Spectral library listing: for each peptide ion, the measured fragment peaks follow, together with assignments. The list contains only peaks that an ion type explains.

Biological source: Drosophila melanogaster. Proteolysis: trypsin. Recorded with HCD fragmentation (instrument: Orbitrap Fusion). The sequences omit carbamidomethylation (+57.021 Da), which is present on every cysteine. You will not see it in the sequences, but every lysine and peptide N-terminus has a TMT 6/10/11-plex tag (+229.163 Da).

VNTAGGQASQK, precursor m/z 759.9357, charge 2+
(230.17 100) whole tag
(301.24 19) a1
(329.24 18) b1
(376.28 29) y1
(443.28 17) b2
(504.33 8) y2
(516.33 7) a3
(544.33 11) b3
(587.37 4) a4
(591.37 16) y3
(615.37 8) b4
(645.38 3) y4-NH3
(662.40 11) y4
(672.39 7) b5
(701.41 6) a6
(729.41 7) b6
(750.93 4) p-H2O²⁺
(751.43 8) p-NH3²⁺
(790.46 3) y5
(829.47 5) y6-H2O
(847.48 7) y6
(857.47 17) b7
(904.50 19) y7
(928.50 11) b8
(975.54 11) y8
(1015.54 7) b9
(1076.59 7) y9
(1115.60 3) a10
(1143.60 6) b10
(1173.61 4) y10-NH3
(1190.63 16) y10
Conf.: high, 99%

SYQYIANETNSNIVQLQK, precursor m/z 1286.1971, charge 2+
(230.17 100) whole tag
(317.20 25) b1
(376.28 60) y1
(452.27 13) a2
(480.27 34) b2
(504.33 24) y2
(580.33 14) a3
(608.32 84) b3
(617.42 31) y3
(728.45 20) y4-NH3
(743.39 35) a4
(745.48 26) y4
(771.39 94) b4
(844.55 31) y5
(856.48 19) a5
(884.47 57) b5
(955.51 26) b6
(1069.55 15) b7
(1071.67 14) y7
(1198.59 24) b8
(1277.68 12) p-NH3²⁺
(1614.76 14) b12
(1616.89 10) y12
(1954.97 8) b15
Conf.: high, 99%

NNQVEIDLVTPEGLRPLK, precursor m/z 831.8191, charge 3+
(230.17 100) whole tag
(344.21 13) b1
(376.28 44) y1
(456.81 40) y6²⁺
(458.26 15) b2
(558.32 19) a3
(561.35 12) y8-NH3²⁺
(569.86 42) y8²⁺
(586.31 46) b3
(586.41 23) y3
(669.92 19) y10²⁺
(685.38 31) b4
(725.49 10) y4-NH3
(726.46 39) y11²⁺
(783.97 10) y12²⁺
(814.42 51) b5
(826.14 13) p-NH3³⁺
(954.58 10) y15²⁺
(1042.53 41) b7
(1121.68 16) y8-NH3
(1138.71 29) y8
(1155.62 25) b8
(1239.76 36) y9
(1338.82 13) y10
(1566.95 20) y12
Conf.: high, 99%

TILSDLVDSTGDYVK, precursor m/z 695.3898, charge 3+
(136.08 18) immonium Y
(203.07 6) int SD
(230.17 27) whole tag
(274.10 9) int TGD
(376.28 53) y1
(444.30 16) b2
(475.34 39) y2
(557.39 15) b3
(626.41 5) b4-H2O
(638.41 20) y3
(644.42 7) b4
(741.43 6) b5-H2O
(753.43 12) y4
(759.44 100) b5
(792.44 6) y5-H2O
(810.45 23) y5
(872.53 50) b6
(911.50 5) y6
(971.60 9) b7
(1086.62 7) b8
(1087.63 9) b8 iso1
Conf.: high, 99%